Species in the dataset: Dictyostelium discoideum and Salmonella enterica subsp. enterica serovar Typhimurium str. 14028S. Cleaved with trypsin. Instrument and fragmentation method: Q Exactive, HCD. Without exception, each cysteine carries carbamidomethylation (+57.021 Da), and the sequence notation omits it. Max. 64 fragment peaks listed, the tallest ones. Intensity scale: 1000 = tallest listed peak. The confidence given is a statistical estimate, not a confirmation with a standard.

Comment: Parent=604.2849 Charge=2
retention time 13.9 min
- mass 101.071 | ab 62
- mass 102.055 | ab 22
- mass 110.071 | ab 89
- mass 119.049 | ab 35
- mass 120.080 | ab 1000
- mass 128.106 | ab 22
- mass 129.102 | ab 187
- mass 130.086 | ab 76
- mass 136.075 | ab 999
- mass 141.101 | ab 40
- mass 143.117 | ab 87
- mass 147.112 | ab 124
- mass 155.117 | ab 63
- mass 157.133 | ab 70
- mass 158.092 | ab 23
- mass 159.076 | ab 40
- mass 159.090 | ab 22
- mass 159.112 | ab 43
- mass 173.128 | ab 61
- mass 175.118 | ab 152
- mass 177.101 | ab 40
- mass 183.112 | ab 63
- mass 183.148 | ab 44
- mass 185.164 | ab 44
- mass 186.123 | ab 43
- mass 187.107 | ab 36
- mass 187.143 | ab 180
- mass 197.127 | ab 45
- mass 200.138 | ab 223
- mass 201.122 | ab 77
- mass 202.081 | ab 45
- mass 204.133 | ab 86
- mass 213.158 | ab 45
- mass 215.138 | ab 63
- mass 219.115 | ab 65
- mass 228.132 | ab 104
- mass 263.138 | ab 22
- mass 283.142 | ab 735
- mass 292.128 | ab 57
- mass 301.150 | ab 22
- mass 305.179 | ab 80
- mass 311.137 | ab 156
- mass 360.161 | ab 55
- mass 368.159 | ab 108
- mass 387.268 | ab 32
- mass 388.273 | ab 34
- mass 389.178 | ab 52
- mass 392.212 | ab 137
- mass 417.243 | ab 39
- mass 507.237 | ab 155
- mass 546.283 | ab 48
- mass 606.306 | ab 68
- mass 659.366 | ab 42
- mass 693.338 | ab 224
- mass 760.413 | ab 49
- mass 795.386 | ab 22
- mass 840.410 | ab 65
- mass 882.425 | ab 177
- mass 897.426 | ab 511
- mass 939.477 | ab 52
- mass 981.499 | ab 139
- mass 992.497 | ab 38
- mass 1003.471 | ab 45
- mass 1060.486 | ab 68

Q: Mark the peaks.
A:
y1 +K 147.112
y2 +G 204.133
y3 +T 305.179
y4 +S 392.212
y5 +D 507.237
y6 +V 606.306
y7 +S 693.338
y8 +F 840.410
y9 +G 897.426
y10 +Y 1060.486
b2 +FY 311.137
b3 +G 368.159
y1-18 129.102
y1-17 130.086
y2-18 186.123
y2-17 187.107
a2 283.142
internal TG 159.076
internal GFS 292.128
immonium F 120.080
immonium Y 136.075

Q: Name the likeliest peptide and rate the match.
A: FYGFSVDSTGK (prob. 0.99)

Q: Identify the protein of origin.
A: Esterase, SGNH hydrolase-type (DDB_G0287647, Q54K12, Dictyostelium discoideum), residues 194 to 204.

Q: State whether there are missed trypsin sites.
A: Count: 0.

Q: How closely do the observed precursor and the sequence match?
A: The deviation from the calculated m/z of 604.2851 is -0.4 ppm.